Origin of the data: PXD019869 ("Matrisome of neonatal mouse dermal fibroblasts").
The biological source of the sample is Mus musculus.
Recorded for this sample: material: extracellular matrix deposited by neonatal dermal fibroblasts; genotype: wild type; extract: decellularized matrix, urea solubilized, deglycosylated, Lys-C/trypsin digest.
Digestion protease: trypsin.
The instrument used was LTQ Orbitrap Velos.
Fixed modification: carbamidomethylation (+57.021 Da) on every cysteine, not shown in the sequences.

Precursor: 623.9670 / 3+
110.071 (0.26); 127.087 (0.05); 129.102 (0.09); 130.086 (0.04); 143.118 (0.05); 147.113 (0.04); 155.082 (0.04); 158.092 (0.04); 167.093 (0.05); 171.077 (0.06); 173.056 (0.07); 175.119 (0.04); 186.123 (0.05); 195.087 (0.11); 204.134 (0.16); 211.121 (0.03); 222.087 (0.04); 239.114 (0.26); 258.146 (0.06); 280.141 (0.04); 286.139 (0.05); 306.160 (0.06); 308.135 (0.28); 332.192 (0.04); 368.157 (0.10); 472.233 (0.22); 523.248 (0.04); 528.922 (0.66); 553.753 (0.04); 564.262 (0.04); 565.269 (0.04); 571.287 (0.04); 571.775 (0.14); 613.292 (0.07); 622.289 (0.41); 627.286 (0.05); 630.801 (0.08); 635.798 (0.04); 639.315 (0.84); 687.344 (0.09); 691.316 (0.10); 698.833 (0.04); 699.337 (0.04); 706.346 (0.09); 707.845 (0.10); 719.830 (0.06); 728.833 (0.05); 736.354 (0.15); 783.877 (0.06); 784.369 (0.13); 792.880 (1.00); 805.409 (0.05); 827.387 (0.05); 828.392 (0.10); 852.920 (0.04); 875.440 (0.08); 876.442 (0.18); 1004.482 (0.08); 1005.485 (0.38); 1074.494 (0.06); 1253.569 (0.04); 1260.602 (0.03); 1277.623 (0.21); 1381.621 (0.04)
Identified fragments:
792.880: y15++
639.315: y12++
528.922: y15+++
308.135: internal P[Oxidation]GH
110.071: immonium H
1277.623: y12+
204.134: y2+
736.354: y14++
784.369: y15-NH3++
195.087: internal GH
707.845: y13++
129.102: y1-H2O+
630.801: y12-NH3++
173.056: b2+
171.077: internal P[Oxidation]G
783.877: y15-H2O++
258.146: a3+
286.139: b3+
186.123: y2-H2O+
167.093: internal GH-CO
147.113: y1+
130.086: y1-NH3+
699.337: y13-NH3++
332.192: y3+
698.833: y13-H2O++
1260.602: y12-NH3+
Plausible peptides:
  DGLP[Oxidation]GHP[Oxidation]GQRGETGFQGK (0.40)
  something else (0.60)
Precursor neutral mass: 1868.879 Da